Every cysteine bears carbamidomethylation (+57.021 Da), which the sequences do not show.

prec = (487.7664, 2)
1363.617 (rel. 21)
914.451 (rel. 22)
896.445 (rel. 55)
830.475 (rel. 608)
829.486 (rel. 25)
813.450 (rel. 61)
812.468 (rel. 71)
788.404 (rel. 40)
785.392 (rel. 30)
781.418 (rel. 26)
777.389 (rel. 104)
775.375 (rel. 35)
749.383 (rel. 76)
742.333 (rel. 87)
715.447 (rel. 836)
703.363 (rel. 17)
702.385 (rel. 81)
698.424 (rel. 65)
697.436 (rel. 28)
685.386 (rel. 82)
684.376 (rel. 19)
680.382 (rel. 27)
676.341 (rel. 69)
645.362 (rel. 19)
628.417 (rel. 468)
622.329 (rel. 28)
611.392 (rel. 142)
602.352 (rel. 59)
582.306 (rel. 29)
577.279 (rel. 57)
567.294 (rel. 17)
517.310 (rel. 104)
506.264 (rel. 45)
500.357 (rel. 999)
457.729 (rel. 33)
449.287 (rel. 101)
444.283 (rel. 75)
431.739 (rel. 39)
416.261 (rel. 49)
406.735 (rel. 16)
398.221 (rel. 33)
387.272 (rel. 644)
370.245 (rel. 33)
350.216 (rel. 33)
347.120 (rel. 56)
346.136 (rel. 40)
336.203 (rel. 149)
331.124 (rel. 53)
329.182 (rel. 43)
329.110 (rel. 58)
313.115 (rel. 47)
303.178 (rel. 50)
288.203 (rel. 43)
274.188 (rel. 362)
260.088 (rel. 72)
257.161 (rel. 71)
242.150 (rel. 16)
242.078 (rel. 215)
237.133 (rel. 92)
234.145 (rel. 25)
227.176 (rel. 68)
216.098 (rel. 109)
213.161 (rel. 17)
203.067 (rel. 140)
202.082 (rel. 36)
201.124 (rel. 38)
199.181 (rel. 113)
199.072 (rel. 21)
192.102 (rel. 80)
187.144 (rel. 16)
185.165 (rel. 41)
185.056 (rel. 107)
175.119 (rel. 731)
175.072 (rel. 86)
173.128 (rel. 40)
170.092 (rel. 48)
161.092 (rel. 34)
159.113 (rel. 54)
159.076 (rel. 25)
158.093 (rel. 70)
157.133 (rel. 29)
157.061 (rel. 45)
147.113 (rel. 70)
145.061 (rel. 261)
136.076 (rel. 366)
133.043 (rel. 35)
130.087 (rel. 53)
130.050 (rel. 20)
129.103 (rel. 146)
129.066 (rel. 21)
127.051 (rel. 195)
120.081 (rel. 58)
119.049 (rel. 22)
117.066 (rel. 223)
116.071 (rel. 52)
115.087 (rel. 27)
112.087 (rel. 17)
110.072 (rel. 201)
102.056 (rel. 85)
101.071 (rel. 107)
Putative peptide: GSN[+0.9840]SQLLVR
Estimated confidence: 99%
Calculated monoisotopic mass: 973.5193 Da | Matched intensity: 67% | Bond coverage: 7 of 8 | Protein: Kinesin-like protein (Tb10.61.1750, Q388B7) | Residues: 456-464 | Protein's organism: Trypanosoma brucei | Neutral mass: 973.518 Da
Identified fragments: 101.07 Q immonium; 112.09 R-NH3 immonium; 117.07 a2; 127.05 b2-H2O; 145.06 b2; 158.09 y1-NH3; 175.07 int. SN[+0.9840]-CO; 175.12 y1; 185.06 int. SN[+0.9840]-H2O; 185.17 int. LV-CO; 199.18 int. LL-CO; 203.07 int. SN[+0.9840]; 213.16 int. LV; 216.10 int. SQ; 227.18 int. LL; 242.08 b3-H2O; 242.15 int. QL; 257.16 y2-NH3; 260.09 b3; 274.19 y2; 313.12 int. N[+0.9840]SQ-H2O; 329.11 b4-H2O; 329.18 int. SQL; 331.12 int. N[+0.9840]SQ; 347.12 b4; 370.25 y3-NH3; 387.27 y3; 406.74 y7-H2O^2+; 500.36 y4; 611.39 y5-NH3; 628.42 y5; 697.44 y6-H2O; 698.42 y6-NH3; 715.45 y6; 812.47 y7-H2O; 813.45 y7-NH3; 830.48 y7

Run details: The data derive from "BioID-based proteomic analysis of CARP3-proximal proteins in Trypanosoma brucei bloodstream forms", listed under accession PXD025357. The sample was sourced from Trypanosoma brucei. The sample: material: cells; time: bloodstream form. Protein digestion was performed with trypsin. The instrument used was Q Exactive. The peak lists were processed by MaxQuant, which moves fragments of known charge to their 1+ m/z.